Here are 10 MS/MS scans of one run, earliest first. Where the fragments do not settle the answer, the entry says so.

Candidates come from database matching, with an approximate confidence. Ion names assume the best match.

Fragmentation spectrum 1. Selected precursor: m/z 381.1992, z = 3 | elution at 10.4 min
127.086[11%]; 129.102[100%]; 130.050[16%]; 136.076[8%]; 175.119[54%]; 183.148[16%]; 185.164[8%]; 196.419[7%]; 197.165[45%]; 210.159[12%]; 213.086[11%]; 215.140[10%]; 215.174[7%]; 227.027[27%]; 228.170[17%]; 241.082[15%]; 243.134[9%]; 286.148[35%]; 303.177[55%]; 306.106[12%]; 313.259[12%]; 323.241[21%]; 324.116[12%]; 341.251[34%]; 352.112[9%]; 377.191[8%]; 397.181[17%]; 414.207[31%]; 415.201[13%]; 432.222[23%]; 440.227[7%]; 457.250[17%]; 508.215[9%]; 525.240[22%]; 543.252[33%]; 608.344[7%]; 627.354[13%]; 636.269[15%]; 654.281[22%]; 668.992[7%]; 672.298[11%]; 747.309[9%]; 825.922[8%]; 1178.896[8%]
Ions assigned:
175.12,y1 +R
303.18,y2 +Q
432.22,y3 +E
543.25,y4 +E(-h2o)
672.30,y5 +E
228.17,b2 +KV
341.25,b3 +L
286.15,y2-NH3
414.21,y3-H2O
415.20,y3-NH3
525.24,y4-H2O
654.28,y5-H2O
210.16,b2-H2O
323.24,b3-H2O
313.26,a3
213.09,internal EE(-h2o)-CO
215.14,internal LE-CO
241.08,internal EE(-h2o)
243.13,internal LE
Best hit: KVLEEE(-h2o)EQR
Probability: 60%
Close rivals: KVLEEEE(-h2o)QR 30%

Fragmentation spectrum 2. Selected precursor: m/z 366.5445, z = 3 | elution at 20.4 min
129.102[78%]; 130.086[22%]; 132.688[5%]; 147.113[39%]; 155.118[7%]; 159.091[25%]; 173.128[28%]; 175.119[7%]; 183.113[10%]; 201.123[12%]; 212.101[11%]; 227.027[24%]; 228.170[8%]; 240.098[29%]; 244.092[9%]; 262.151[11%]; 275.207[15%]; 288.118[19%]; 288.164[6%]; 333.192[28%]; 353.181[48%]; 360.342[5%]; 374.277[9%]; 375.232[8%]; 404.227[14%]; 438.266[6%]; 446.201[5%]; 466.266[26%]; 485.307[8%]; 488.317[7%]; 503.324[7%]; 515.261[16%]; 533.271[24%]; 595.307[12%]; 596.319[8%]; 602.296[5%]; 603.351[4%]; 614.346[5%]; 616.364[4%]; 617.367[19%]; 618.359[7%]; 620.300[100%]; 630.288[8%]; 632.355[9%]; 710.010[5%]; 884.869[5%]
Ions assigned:
147.11,y1 +K
275.21,y2 +K
374.28,y3 +V
503.32,y4 +E
632.36,y5 +E
240.10,b2 +QE(-h2o)
353.18,b3 +L
466.27,b4 +L
595.31,b5 +E
129.10,y1-H2O
130.09,y1-NH3
485.31,y4-H2O
614.35,y5-H2O
212.10,a2
Best hit: QE(-h2o)LLEEVKK
Probability: 65%
Close rivals: QELLE(-h2o)EVKK 15%; QELLEE(-h2o)VKK 10%

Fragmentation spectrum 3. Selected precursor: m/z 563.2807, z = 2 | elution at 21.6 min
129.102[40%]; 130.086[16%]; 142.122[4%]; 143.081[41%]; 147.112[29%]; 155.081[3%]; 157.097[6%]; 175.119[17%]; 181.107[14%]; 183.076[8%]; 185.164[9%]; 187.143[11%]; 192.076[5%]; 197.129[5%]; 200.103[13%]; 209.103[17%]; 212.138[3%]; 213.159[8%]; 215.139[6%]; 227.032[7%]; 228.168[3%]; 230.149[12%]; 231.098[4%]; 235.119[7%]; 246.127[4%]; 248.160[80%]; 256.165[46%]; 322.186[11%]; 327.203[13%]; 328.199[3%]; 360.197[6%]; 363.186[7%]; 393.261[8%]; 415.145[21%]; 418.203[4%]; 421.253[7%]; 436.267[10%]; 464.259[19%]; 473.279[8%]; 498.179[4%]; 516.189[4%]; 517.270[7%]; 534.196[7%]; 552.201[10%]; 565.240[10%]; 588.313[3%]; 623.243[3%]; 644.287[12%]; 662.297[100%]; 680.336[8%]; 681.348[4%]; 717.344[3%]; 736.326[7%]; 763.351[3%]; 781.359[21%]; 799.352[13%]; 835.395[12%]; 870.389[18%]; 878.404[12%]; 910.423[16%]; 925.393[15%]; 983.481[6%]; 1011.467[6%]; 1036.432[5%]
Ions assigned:
147.11,y1 +K
248.16,y2 +T
363.19,y3 +D
565.24,y5 +SD
662.30,y6 +P
799.35,y7 +H
870.39,y8 +A
983.48,y9 +L
143.08,b1 +(carb)-V
256.17,b2 +L
327.20,b3 +A
464.26,b4 +H
878.40,b8
129.10,y1-H2O
130.09,y1-NH3
230.15,y2-H2O
644.29,y6-H2O
228.17,a2
436.27,a4
181.11,internal AH-CO
209.10,internal AH
235.12,internal HP
322.19,internal LAH
415.15,internal PSDD
516.19,internal PSDDT
Best hit: (carb)-VLAHPSDDTK
Probability: 90%
Molecular formula: C47H76N14O18
Monoisotopic mass: 1124.5462 Da
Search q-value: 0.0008
Order taken from the database: S6-D7

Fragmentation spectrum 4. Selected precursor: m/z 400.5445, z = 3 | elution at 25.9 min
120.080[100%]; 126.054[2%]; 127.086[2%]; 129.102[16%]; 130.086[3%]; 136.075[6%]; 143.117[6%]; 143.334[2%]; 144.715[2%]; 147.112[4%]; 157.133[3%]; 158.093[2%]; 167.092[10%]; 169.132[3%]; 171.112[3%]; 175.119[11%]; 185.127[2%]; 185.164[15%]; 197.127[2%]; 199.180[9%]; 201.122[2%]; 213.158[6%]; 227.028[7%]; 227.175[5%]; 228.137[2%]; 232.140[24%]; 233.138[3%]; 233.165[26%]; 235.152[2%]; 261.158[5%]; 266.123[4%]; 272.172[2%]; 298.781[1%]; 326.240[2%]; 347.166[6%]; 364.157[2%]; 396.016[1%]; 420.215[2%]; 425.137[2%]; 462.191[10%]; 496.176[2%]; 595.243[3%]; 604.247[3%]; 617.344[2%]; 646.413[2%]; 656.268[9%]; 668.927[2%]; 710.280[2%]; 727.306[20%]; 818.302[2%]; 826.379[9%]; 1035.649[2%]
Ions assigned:
175.12,y1 +R
232.14,y2 +G
347.17,y3 +D
462.19,y4 +D
656.27,y5 +H(cam)
727.31,y6 +A
364.16,y6++
826.38,y7 +V
261.16,b2 +FL
158.09,y1-NH3
710.28,y6-NH3
233.17,a2
143.12,internal VA-CO
171.11,internal VA
185.16,internal IV-CO
199.18,internal LI-CO
213.16,internal IV
227.18,internal LI
266.12,internal AH(cam)
326.24,internal LIV
425.14,internal H(cam)DD
496.18,internal AH(cam)DD
120.08,immonium F
Best hit: FLIVAH(cam)DDGR
Probability: 75%

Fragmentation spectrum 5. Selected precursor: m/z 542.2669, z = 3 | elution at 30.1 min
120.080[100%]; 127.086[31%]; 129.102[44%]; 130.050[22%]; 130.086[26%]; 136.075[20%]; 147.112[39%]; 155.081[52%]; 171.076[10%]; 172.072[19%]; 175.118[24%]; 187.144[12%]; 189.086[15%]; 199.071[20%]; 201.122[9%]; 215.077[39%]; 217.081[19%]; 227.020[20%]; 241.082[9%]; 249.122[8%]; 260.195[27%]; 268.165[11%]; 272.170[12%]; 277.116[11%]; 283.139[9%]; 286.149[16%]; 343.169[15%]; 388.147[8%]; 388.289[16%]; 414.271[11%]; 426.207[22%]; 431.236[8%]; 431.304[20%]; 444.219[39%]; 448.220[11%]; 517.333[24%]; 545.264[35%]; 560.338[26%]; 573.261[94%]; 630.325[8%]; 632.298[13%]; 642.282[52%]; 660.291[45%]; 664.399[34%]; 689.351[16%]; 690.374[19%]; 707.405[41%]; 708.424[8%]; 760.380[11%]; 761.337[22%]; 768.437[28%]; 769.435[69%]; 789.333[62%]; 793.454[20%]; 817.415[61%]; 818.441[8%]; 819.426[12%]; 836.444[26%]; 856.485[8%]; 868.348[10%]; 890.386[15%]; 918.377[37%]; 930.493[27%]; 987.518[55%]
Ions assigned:
147.11,y1 +K
260.20,y2 +L
560.34,y4 +EK(carb)
707.41,y5 +F
836.44,y6 +E
343.17,b3 +RGE
444.22,b4 +T
573.26,b5 +E
660.29,b6 +S
789.33,b7 +E
918.38,b8 +E
129.10,y1-H2O
130.09,y1-NH3
414.27,y3-NH3
690.37,y5-NH3
818.44,y6-H2O
819.43,y6-NH3
426.21,b4-H2O
642.28,b6-H2O
545.26,a5
632.30,a6
761.34,a7
890.39,a8
189.09,internal ES-CO
199.07,internal ES-H2O
217.08,internal ES
249.12,internal EF-CO
277.12,internal EF
448.22,internal FEK(carb)
120.08,immonium F
Best hit: RGETESEEFEK(carb)LK
Probability: 90%
Molecular formula: C68H109N19O27
Monoisotopic mass: 1623.7740 Da
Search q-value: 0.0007
Order taken from the database: R1-E3, E10-K11

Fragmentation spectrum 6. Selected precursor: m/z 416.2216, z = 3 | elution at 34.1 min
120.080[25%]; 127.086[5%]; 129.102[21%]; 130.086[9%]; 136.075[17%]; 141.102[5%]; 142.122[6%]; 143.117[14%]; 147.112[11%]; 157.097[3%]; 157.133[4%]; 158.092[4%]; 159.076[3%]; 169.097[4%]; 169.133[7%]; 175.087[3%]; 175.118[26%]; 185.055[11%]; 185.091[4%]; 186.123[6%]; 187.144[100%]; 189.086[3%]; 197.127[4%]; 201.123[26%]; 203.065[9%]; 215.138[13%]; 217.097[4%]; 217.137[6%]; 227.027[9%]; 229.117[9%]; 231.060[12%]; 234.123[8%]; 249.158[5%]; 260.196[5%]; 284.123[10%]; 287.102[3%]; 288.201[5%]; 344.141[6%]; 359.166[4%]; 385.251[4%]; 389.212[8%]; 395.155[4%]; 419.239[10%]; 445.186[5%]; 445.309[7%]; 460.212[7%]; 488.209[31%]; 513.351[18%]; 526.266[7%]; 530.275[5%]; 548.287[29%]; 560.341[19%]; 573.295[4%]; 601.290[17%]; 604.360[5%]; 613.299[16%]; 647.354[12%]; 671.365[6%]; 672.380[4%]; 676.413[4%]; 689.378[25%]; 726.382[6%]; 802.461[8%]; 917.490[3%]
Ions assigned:
147.11,y1 +K
260.20,y2 +L
445.31,y3 +K(cam)
560.34,y4 +D
689.38,y5 +E
802.46,y6 +L
917.49,y7 +D
573.30,y9++ +ID
215.14,b2 +TI
445.19,b4 +DD
129.10,y1-H2O
130.09,y1-NH3
671.37,y5-H2O
197.13,b2-H2O
187.14,a2
344.14,internal IDD
Best hit: TIDDLEDK(cam)LK
Probability: 75%

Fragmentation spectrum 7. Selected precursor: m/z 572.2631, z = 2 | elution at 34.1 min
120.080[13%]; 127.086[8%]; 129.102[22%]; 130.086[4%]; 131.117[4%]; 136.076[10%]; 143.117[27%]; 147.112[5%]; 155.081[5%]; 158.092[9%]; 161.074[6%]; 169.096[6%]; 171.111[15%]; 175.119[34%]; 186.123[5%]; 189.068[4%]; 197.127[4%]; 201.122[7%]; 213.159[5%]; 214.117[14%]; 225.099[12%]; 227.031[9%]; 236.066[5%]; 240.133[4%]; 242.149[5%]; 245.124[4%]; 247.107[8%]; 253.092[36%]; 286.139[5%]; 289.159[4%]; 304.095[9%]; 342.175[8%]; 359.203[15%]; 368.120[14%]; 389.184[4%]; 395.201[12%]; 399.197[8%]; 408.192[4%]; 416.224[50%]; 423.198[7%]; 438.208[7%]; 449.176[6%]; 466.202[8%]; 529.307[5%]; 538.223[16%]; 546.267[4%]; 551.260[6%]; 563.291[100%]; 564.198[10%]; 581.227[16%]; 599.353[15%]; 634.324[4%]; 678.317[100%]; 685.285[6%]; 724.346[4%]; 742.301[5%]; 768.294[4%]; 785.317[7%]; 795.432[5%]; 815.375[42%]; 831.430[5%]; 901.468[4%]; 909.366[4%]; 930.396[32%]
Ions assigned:
175.12,y1 +R
359.20,y3 +PS
416.22,y4 +G
563.29,y5 +F
678.32,y6 +D
815.38,y7 +H
408.19,y7++
930.40,y8 +D
214.12,b2 +(carb)-GL
466.20,b4 +DH
581.23,b5 +D
785.32,b7 +FG
158.09,y1-NH3
245.12,y2-NH3
342.18,y3-NH3
399.20,y4-NH3
546.27,y5-NH3
186.12,a2
438.21,a4
127.09,internal GP-CO
155.08,internal GP
225.10,internal DH-CO
253.09,internal DH
368.12,internal DHD
120.08,immonium F
Best hit: (carb)-GLDHDFGPSR
Probability: 90%
Molecular formula: C48H70N16O17
Monoisotopic mass: 1142.5105 Da
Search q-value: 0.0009
Order taken from the database: G1-L2, P8-S9

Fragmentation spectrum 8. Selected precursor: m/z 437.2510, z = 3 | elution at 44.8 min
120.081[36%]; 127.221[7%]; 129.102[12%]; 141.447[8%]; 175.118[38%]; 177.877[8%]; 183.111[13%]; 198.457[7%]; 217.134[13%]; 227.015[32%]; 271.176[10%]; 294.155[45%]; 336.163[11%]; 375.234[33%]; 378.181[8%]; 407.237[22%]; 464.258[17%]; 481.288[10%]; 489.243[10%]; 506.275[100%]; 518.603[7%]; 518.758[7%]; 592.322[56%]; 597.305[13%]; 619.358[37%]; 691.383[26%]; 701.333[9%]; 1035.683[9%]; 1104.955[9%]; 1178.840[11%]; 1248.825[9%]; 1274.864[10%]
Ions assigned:
175.12,y1 +R
375.23,y3 +SI
506.28,y4 +M
619.36,y5 +I
294.16,b2 +(cam)-VH
407.24,b3 +I
464.26,b4 +G
592.32,b5 +Q
691.38,b6 +V
271.18,y2-NH3
489.24,y4-NH3
129.10,a1
Best hit: (cam)-VHIGQVIMSIR
Probability: 65%
Close rivals: VH(cam)IGQVIMSIR 10%

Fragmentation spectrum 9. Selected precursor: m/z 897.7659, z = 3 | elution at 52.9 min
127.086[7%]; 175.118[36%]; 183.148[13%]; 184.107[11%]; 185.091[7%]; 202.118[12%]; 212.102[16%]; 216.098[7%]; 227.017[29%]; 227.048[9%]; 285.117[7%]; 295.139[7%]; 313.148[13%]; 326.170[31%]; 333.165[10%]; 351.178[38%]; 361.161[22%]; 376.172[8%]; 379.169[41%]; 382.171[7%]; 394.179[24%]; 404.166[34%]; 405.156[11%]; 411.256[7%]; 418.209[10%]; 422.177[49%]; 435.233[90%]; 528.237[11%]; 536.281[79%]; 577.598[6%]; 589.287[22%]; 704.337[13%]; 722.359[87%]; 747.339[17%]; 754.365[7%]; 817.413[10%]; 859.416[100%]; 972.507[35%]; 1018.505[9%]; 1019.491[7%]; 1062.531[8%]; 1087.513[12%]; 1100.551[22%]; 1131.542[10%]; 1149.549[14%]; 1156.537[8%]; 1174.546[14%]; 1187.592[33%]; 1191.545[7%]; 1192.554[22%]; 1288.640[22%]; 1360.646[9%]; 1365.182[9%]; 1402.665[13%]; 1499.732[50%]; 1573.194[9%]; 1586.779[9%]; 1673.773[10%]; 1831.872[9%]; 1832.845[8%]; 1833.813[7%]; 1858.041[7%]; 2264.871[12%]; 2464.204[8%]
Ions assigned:
175.12,y1 +R
435.23,y3 +PY
536.28,y4 +T
722.36,y5 +W
859.42,y6 +H
972.51,y7 +I
1100.55,y8 +Q
1187.59,y9 +S
1288.64,y10 +T
1402.67,y11 +N
1499.73,y12 +P
1586.78,y13 +S
1831.87,y16 +GTS
285.12,b3 +(carb)-GPS
422.18,b4 +H
747.34,b7 +PLD
1192.55,b12
418.21,y3-NH3
404.17,b4-H2O
1087.51,b11-H2O
1174.55,b12-H2O
394.18,a4
184.11,internal PN-CO
185.09,internal PS
212.10,internal PN
216.10,internal NT
295.14,internal PNT-H2O
313.15,internal PNT
326.17,internal PLD
528.24,internal PNTSQ
Best hit: (carb)-GPSHPLDLGTSSPNTSQIHWTPYR
Probability: 85%
Molecular formula: C118H175N35O38
Monoisotopic mass: 2690.2837 Da
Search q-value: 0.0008
Order taken from the database: G1-S3, P5-D7, G9-S11, P22-Y23

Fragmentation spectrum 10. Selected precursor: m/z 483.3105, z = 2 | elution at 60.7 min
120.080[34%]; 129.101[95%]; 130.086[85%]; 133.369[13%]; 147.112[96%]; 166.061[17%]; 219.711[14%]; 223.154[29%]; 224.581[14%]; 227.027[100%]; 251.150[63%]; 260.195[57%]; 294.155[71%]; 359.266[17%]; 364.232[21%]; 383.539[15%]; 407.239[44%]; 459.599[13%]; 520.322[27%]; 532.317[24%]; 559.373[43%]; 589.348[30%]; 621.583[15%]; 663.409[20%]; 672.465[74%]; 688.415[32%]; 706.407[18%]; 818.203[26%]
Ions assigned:
147.11,y1 +K
260.20,y2 +L
359.27,y3 +V
672.47,y6 +LLS
294.16,b2 +(carb)-LH
407.24,b3 +L
520.32,b4 +L
130.09,y1-NH3
589.35,b5-H2O
688.42,b6-H2O
129.10,a1
223.15,internal HL-CO
251.15,internal HL
364.23,internal HLL
Best hit: (carb)-LHLLSVLK
Probability: 90%
Molecular formula: C45H80N12O11
Monoisotopic mass: 964.6070 Da
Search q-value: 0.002
Order taken from the database: L1-H2

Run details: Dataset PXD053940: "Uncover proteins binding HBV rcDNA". The sample was prepared from Homo sapiens. The peptides result from digestion with trypsin. Which instrument and fragmentation? Orbitrap Exploris 480 and HCD.